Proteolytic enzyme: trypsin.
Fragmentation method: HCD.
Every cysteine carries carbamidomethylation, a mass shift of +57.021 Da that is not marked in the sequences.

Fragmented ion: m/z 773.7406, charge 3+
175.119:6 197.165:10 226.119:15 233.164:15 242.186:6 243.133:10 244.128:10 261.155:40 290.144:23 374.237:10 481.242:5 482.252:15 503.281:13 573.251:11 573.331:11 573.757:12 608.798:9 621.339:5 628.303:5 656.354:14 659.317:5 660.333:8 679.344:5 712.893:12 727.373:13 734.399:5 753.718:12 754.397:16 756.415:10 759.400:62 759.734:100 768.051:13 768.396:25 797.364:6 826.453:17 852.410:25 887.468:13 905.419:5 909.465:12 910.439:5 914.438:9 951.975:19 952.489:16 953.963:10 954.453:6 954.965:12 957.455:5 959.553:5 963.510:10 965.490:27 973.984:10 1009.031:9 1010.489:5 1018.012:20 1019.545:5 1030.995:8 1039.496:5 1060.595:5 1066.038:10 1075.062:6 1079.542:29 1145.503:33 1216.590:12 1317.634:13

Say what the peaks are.
261.155 is y_2; 1079.542 is y_9; 965.490 is y_8; 852.410 is y_7; 1018.012 is y_17++; 1317.634 is y_11; 503.281 is y_4; 768.051 is precursor-NH3+++; 1216.590 is y_10; 953.963 is y_16++; 244.128 is y_2-NH3; 374.237 is y_3; 1066.038 is y_18-NH3++; 756.415 is b_6; 608.798 is y_10++; 659.317 is y_11++; 734.399 is b_12++

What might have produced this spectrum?
- [+43.0058]-KIKVDEFVTHNLSFDEINK (confidence 0.99)

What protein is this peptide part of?
Alcohol dehydrogenase class-3 (ADH5, P11766), residues 339 to 357.